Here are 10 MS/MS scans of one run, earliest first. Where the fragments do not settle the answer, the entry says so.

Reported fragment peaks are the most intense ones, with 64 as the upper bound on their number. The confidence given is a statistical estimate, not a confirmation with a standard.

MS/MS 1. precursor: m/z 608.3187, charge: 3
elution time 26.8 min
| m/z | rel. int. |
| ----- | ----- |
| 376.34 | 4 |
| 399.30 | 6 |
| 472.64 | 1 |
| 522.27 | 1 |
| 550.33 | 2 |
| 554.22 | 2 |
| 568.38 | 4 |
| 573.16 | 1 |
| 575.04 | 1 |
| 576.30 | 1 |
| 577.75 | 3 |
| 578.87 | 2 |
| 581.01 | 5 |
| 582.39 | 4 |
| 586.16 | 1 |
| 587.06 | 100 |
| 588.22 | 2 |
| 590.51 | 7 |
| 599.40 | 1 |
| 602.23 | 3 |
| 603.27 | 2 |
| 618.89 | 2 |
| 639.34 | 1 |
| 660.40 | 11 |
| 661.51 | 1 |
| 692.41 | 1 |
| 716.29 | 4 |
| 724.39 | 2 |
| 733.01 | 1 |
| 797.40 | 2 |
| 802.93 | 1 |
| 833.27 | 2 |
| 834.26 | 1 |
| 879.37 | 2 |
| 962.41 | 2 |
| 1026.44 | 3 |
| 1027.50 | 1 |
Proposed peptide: [+229.1629]-ELDEYM[+15.9949]HGGK[+42.0106]K[+229.1629]
Probability correct: 99%
Competing matches: none in contention
Error: +0.3 ppm
From protein: Phosphorylated adapter RNA export protein (PHAX, Q9H814)
Taxon: Homo sapiens
Residues the ladder does not order: E1-E4, G8-K10
Explained peaks:
y4 660.40
y5++ 399.30
b4 716.29
y1 376.34
b7++ 582.39
b6 1026.44
y7++ 554.22
y5 797.40
b5 879.37
y4 13C 661.51
b6 13C 1027.50

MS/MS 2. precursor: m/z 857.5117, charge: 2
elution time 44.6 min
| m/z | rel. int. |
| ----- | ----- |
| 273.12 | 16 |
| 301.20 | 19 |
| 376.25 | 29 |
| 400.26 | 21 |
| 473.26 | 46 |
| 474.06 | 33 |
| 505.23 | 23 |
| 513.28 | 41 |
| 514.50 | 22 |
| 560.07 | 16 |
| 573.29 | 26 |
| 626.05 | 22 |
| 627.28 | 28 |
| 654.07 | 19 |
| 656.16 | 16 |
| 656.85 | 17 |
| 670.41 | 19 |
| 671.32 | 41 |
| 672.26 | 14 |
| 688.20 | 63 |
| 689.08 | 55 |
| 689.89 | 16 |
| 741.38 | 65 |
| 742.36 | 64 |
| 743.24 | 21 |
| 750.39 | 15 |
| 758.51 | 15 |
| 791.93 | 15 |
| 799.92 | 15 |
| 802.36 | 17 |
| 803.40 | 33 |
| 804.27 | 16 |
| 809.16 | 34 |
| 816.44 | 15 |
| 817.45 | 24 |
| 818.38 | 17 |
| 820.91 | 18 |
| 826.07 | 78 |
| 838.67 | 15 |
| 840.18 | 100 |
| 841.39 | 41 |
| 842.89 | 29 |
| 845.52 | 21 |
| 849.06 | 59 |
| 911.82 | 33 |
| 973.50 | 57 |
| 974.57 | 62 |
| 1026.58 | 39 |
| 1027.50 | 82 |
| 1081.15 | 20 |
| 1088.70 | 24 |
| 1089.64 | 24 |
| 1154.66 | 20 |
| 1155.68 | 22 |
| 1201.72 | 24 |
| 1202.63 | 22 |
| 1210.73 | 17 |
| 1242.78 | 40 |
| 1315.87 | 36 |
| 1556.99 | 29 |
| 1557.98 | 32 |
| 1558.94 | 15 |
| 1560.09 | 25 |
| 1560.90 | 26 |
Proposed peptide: [+229.1629]-AVLIDK[+42.0106]DQSPK[+229.1629]
Probability correct: 99%
Competing matches: none in contention
Error: +0.6 ppm
From protein: 3-hydroxyisobutyryl-CoA hydrolase, mitochondrial (HIBCH, Q6NVY1)
Taxon: Homo sapiens
Residues the ladder does not order: I4-D5
Explained peaks:
b5 741.38
y4 688.20
y6 973.50
y2 473.26
b3 513.28
y4-NH3 671.32
b7 1026.58
y5 803.40
y1 376.25
y8 1201.72
y8 13C 1202.63
b2 400.26
b8 1154.66
b1 301.20
y5 13C 804.27
a1 273.12
y4-NH3 13C 672.26

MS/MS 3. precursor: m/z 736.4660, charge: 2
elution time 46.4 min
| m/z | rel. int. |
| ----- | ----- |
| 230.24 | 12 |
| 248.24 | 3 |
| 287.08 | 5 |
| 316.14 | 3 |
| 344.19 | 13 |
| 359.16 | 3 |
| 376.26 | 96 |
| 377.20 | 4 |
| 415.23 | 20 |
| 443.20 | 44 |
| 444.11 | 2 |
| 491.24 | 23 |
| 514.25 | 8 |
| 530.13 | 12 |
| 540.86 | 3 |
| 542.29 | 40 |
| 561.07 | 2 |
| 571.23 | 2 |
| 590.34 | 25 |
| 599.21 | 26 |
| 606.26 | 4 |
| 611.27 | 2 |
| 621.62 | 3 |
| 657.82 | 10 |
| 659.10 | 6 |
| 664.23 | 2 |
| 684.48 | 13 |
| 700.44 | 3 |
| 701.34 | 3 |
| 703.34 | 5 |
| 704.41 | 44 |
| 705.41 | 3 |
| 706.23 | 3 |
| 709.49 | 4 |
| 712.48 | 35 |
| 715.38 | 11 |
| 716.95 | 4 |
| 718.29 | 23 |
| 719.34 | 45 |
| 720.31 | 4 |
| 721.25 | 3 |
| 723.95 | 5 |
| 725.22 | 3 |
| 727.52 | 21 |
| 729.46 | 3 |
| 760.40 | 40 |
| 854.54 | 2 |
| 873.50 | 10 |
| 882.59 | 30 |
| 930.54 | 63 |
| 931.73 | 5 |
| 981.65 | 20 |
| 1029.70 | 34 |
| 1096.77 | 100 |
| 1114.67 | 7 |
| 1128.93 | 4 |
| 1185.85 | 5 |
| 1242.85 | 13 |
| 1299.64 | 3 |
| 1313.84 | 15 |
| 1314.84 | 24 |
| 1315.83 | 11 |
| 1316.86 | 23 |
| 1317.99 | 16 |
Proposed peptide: [+229.1629]-GGVVGIK[+42.0106]VDK[+229.1629]
Probability correct: 99%
Competing matches: none in contention
Error: -0.1 ppm
From protein: Fructose-bisphosphate aldolase A (ALDOA, P04075)
Taxon: Homo sapiens
Residues the ladder does not order: none
Explained peaks:
b9 1096.77
y1 376.26
y6 930.54
b3 443.20
b4 542.29
y4 760.40
b6 712.48
y7 1029.70
b7 882.59
b5 599.21
y3 590.34
y2 491.24
precursor-H2O++ 727.52
a3 415.23
b8 981.65
b2 344.19
a6 684.48
y5 873.50
a4 514.25
y6 13C 931.73
b1 287.08
y9 1185.85
y1 13C 377.20
y1-NH3 359.16
a2 316.14
b3 13C 444.11
a7 854.54

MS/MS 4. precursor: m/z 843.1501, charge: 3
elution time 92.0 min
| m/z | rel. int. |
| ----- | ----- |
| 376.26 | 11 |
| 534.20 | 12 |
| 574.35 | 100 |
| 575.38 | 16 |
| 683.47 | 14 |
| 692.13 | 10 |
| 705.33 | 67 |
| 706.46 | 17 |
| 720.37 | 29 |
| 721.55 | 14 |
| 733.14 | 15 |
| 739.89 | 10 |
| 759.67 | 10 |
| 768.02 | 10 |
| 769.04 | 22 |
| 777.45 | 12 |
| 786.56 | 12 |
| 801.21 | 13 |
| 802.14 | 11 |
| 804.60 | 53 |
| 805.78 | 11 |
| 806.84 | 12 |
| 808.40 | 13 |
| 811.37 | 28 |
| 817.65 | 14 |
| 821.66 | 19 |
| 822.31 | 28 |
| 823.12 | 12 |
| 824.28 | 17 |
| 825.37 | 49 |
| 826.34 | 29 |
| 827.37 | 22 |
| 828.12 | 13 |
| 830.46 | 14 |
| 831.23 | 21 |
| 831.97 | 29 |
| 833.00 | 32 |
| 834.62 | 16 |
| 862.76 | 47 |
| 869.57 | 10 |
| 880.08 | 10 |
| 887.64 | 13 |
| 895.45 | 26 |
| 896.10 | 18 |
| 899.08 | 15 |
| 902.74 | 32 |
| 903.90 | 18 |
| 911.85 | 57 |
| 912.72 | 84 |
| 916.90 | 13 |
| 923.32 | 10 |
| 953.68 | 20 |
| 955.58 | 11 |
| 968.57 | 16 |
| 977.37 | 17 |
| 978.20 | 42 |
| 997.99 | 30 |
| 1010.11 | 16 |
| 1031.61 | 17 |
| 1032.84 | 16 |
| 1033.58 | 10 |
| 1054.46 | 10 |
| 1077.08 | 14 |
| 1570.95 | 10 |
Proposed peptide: [+229.1629]-ASPNLIGATGANSLGK[+42.0106]VMPTK[+229.1629]
Probability correct: 90%
Competing matches: none in contention
Error: +1.6 ppm
From protein: Myocyte-specific enhancer factor 2A (MEF2A, Q02078)
Taxon: Homo sapiens
Residues the ladder does not order: A1-I6, G7-A8, G10-L14, P19-T20
Explained peaks:
y3 574.35
y4 705.33
b17++ 911.85
y5 804.60
b6 825.37
b16++ 862.76
b6 13C 826.34
b8 953.68
b18++ 977.37
y4 13C 706.46
y7 1031.61
b18-H2O++ 968.57
y3 13C 575.38
b13-H2O++ 683.47
b20++ 1077.08
b6-NH3 808.40
b15++ 777.45
y1 376.26
y5 13C 805.78
b9 1054.46
b14-H2O++ 739.89

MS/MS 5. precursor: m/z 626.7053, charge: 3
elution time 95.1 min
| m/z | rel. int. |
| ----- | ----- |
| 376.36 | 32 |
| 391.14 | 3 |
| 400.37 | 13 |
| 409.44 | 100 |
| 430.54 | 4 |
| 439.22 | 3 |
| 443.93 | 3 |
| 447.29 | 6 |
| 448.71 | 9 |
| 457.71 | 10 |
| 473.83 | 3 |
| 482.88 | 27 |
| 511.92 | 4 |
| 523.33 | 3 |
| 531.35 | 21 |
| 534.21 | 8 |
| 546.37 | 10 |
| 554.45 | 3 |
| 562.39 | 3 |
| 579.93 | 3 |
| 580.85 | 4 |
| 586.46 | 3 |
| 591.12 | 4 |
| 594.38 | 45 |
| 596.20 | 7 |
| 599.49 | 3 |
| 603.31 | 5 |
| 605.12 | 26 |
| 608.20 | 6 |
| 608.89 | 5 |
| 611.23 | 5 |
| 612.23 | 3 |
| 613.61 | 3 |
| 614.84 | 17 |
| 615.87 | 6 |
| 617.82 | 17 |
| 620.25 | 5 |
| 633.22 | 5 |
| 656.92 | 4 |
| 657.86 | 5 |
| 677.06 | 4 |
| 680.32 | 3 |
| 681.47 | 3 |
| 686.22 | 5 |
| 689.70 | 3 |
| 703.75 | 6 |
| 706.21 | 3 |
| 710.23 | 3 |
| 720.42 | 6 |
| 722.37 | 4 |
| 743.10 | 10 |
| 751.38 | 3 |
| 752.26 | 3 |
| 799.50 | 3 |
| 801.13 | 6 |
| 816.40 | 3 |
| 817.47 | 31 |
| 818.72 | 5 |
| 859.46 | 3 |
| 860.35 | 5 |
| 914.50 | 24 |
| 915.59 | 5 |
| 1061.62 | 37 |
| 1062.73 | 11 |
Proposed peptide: [+229.1629]-LLEDTLFPSSK[+42.0106]K[+229.1629]
Probability correct: 99%
Competing matches: none in contention
Error: +1.3 ppm
From protein: Chromosome alignment-maintaining phosphoprotein 1 (CHAMP1, Q96JM3)
Taxon: Homo sapiens
Residues the ladder does not order: L1-L6
Explained peaks:
y5++ 409.44
b7 1061.62
y1 376.36
y5 817.47
y6++ 482.88
b6 914.50
b7++ 531.35
b9-H2O++ or b9-NH3++ 614.84
b7 13C 1062.73
b11-H2O++ 743.10
b6++ 457.71
y2 546.37
b6-H2O++ 448.71
y4 720.42
b6 13C 915.59
y5-H2O 799.50

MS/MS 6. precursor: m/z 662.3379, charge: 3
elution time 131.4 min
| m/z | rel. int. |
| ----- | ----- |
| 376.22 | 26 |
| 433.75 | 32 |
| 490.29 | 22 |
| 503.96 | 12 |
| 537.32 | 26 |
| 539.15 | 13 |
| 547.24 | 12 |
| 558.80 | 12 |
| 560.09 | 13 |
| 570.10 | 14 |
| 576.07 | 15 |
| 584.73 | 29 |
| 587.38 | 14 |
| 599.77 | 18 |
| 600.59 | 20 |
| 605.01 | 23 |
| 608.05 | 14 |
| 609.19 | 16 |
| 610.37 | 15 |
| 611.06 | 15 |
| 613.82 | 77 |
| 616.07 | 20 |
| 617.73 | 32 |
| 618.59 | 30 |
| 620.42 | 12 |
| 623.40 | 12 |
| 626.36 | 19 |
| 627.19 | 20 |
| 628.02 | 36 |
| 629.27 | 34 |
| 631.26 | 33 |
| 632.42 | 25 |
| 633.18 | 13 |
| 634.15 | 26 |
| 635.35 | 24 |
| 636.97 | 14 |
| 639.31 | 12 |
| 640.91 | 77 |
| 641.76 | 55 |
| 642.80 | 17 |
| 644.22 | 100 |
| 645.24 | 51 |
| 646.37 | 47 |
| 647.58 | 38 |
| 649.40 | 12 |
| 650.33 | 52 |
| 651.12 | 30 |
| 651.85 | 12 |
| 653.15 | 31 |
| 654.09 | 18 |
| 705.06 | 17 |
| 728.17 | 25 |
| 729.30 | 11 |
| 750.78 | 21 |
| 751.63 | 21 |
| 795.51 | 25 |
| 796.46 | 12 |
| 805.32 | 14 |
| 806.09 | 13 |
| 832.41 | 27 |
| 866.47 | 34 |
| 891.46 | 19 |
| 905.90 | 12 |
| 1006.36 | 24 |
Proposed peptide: [+229.1629]-FVVGYALDYNEYFR
Probability correct: 90%
Competing matches: none in contention
Error: -0.7 ppm
Residues the ladder does not order: F1-Y5, N10-E11
Explained peaks:
b6 866.47
b12++ 832.41
y5 728.17
b5 795.51
y7 1006.36
b7++ 490.29
b11++ 750.78
y6 891.46
b13++ 905.90
y7++ 503.96
b5 13C 796.46
y5 13C 729.30

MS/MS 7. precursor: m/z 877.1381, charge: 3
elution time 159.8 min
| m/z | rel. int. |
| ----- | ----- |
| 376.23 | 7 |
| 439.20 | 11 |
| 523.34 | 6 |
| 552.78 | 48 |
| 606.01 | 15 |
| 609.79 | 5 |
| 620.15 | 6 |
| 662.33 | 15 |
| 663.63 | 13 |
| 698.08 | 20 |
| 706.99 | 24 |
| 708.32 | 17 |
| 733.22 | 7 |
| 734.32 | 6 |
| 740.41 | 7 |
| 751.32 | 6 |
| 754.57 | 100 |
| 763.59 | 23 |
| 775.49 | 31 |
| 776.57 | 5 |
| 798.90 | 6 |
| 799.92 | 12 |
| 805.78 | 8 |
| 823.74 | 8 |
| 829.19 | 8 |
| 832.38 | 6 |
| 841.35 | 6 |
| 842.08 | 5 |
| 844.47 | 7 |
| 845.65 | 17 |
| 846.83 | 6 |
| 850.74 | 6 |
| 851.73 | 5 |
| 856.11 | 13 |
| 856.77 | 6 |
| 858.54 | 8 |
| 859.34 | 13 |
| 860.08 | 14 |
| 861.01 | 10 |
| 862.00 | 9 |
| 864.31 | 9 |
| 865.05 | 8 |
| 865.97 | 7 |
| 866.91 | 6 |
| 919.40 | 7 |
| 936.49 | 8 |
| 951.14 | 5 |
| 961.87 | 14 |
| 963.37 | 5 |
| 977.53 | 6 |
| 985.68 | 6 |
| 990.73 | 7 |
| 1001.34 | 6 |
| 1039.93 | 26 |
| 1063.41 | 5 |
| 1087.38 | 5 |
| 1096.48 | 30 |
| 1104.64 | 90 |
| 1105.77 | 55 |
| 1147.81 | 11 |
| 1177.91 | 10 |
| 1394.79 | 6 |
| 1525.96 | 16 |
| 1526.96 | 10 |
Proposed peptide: [+229.1629]-GVYIIGSSGFDSIPADLGVIYTR
Probability correct: 99%
Competing matches: none in contention
Error: -2.9 ppm
From protein: Saccharopine dehydrogenase-like oxidoreductase (SCCPDH, Q8NBX0)
Taxon: Homo sapiens
Residues the ladder does not order: G1-I4, S8-G9, P14-A15, D16-L17, G18-V19, T22-R23
Explained peaks:
b13-H2O++ 754.57
y10 1104.64
y10 13C 1105.77
y10++ 552.78
b5 775.49
b20++ 1096.48
b19++ 1039.93
b12++ 706.99
b13++ 763.59
b12-H2O++ 698.08
y6 708.32
b13 1525.96
b4 662.33
b10++ 606.01
b17++ 961.87
y16++ 856.11
b11++ 663.63
y3 439.20
b13 13C 1526.96
b21++ 1177.91
y8 936.49
b12-H2O 1394.79
b6 832.38
b5 13C 776.57
b9 1063.41

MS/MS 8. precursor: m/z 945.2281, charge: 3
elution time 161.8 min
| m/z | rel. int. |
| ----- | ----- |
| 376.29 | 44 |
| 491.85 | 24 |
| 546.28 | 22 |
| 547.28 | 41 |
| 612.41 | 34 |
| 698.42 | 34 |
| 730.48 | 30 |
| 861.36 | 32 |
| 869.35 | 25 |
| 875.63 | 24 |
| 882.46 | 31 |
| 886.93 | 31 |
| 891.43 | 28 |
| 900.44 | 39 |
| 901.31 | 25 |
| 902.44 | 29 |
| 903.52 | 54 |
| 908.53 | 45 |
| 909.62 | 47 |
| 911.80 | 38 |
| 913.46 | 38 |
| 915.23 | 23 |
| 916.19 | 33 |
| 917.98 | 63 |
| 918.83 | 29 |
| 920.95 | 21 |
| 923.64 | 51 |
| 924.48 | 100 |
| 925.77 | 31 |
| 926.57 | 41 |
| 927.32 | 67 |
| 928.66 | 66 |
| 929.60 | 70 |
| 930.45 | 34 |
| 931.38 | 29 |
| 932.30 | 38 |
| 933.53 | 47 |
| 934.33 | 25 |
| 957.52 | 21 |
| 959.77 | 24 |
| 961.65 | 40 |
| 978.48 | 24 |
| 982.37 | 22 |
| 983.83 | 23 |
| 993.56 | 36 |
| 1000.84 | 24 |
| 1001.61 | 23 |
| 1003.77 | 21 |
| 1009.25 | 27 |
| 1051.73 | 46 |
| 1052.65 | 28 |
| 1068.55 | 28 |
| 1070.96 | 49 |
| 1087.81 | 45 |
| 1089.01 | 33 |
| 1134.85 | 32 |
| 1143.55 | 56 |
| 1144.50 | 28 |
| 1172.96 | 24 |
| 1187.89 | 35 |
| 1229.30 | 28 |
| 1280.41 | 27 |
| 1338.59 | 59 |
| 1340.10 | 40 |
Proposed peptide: [+229.1629]-LQLNGNLQLELAQVLAQERPK[+229.1629]
Probability correct: 90%
Competing matches: none in contention
Error: +1.2 ppm
From protein: Fatty acid synthase (FASN, P49327)
Taxon: Homo sapiens
Residues the ladder does not order: L1-N4, G5-L7, Q8-V14, A16-P20
Explained peaks:
y1 376.29
y14++ 926.57
b4 698.42
b14++ 882.46
y17++ 1068.55
b7++ 491.85
y6 957.52

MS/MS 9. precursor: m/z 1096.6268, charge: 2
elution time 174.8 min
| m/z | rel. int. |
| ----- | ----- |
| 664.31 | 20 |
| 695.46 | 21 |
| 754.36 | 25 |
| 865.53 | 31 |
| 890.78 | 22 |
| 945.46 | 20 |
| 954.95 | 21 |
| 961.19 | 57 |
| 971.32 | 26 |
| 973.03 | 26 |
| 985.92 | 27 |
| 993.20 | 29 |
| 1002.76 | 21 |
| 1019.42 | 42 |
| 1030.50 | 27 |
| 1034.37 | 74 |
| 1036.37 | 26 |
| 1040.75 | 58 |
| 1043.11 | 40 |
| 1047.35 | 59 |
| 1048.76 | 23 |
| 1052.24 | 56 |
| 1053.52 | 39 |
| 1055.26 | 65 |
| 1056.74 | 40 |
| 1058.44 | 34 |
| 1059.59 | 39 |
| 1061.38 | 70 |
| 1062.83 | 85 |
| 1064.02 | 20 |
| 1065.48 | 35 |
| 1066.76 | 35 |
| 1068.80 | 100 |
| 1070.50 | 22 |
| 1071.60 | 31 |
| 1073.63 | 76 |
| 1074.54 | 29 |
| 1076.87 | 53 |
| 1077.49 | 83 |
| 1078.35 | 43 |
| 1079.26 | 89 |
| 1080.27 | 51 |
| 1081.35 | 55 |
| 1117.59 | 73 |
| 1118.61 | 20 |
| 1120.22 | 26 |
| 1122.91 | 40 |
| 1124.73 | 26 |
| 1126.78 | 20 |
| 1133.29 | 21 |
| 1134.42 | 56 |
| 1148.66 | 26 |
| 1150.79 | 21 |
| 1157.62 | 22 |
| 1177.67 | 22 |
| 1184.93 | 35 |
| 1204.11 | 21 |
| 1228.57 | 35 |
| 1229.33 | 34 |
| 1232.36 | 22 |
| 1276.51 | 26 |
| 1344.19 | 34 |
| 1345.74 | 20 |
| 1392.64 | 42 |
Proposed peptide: [+229.1629]-ANTNEVLWAVVAAFTK[+229.1629]
Probability correct: 65%
Competing matches: none in contention
Explained peaks:
b9 1228.57
y6 865.53
b7 971.32
b8 1157.62
y4 695.46

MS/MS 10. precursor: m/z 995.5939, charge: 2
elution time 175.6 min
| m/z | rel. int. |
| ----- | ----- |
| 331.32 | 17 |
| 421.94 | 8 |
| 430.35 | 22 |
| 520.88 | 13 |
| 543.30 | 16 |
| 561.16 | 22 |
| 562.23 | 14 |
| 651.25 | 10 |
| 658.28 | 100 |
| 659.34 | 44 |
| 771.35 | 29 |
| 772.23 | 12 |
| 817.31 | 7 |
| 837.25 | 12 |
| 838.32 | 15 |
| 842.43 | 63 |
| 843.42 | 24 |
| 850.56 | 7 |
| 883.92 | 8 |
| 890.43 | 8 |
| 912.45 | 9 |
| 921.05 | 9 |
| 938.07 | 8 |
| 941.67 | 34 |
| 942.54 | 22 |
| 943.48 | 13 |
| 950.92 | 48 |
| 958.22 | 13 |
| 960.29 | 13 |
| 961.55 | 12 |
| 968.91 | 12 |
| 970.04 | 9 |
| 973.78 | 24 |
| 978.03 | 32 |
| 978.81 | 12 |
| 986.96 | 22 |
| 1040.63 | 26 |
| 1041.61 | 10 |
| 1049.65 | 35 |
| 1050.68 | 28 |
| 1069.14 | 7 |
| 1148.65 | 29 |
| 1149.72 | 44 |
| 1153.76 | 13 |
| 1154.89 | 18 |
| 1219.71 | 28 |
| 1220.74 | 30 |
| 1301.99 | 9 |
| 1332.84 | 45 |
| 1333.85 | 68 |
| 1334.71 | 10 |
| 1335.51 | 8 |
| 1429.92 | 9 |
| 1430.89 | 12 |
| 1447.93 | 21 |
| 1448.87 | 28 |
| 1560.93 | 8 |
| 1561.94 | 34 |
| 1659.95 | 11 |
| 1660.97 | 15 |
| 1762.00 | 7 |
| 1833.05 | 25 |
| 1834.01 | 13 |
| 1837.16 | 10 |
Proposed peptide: [+229.1629]-TVLDLAVVLFETATLR
Probability correct: 99%
Competing matches: none in contention
Error: +1.0 ppm
From protein: Endoplasmin (HSP90B1, P14625)
Taxon: Homo sapiens
Residues the ladder does not order: F10-E11, T12-R16
Explained peaks:
b4 658.28
b6 842.43
y8 950.92
y12 1332.84
b4 13C 659.34
y9 1049.65
b7 941.67
b5 771.35
y10 1148.65
y9 13C 1050.68
y11 1219.71
b8 1040.63
b6 13C 843.42
b2 430.35
y5 561.16
b7 13C 942.54
y13 1447.93
b1 331.32
b3 543.30
b9 1153.76
y7 837.25
b5 13C 772.23
y15 1659.95
b8 13C 1041.61
b11 1429.92
y14 1560.93

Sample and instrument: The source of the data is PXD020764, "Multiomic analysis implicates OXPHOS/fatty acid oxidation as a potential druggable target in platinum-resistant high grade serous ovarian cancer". This sample is of Homo sapiens origin. Sample details: material: cells; health: high grade serous ovarian cancer; extract: acetyl-lysine peptide enrichment (acetylome); multiplexed conditions: cell line pairs (platinum-sensitive and resistant), carboplatin 8 h, 24 h or vehicle, plus bridge channel. The enzyme used for digestion was trypsin. Fragmentation: CID; instrument: Orbitrap Fusion. Fragment tolerance: 0.5 m/z.